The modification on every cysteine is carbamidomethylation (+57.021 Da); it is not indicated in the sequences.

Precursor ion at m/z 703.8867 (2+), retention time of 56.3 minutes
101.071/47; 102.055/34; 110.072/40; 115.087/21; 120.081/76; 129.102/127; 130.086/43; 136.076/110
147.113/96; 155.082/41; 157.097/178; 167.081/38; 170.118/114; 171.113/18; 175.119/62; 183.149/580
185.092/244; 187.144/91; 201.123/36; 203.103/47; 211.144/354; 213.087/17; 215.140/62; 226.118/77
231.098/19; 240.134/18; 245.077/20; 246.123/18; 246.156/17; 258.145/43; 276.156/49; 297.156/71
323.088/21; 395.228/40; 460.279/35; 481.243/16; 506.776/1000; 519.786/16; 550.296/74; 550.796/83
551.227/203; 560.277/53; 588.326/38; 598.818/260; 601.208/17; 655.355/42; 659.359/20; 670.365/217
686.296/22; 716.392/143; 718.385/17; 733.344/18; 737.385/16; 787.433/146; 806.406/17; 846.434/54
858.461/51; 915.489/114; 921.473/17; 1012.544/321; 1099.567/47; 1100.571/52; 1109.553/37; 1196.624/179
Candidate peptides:
#1 PLPSPGAAGAQALEK: confident, 99%
Mods: none; Precursor error: +1.6 ppm; From protein: Trinucleotide repeat-containing gene 18 protein (TNRC18, O15417); Measured neutral mass: 1405.759 Da; Residues the ladder does not order: G9-A10, A12-L13
Labelled peaks: immonium Q at 101.07, immonium E at 102.06, y(1)-H2O at 129.10, y(1)-NH3 at 130.09, y(1) at 147.11, internal PG at 155.08, internal PS-CO at 157.10, internal PS-H2O at 167.08, a(2) at 183.15, internal PS at 185.09, b(2) at 211.14, internal PGA at 226.12, y(2)-H2O at 258.15, y(2) at 276.16, internal PGAA at 297.16, b(4) at 395.23, y(4) at 460.28, internal PSPGAA at 481.24, y(11)++ at 506.78, y(12)++ at 550.30, y(12)++ 13C at 550.80, y(5) at 588.33, y(13)++ at 598.82, y(14)++ at 655.36, y(7) at 716.39, y(8) at 787.43, y(9) at 858.46, y(10) at 915.49, y(11) at 1012.54, y(12) at 1099.57, y(12) 13C at 1100.57, y(13) at 1196.62

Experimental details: Sample organism: Homo sapiens. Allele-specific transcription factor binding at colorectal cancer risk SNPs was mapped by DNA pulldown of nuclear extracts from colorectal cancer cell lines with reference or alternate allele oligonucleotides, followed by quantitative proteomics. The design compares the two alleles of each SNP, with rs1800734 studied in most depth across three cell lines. Recorded for this sample: strain: SNU175. Digest: trypsin. Fragmentation mode: HCD.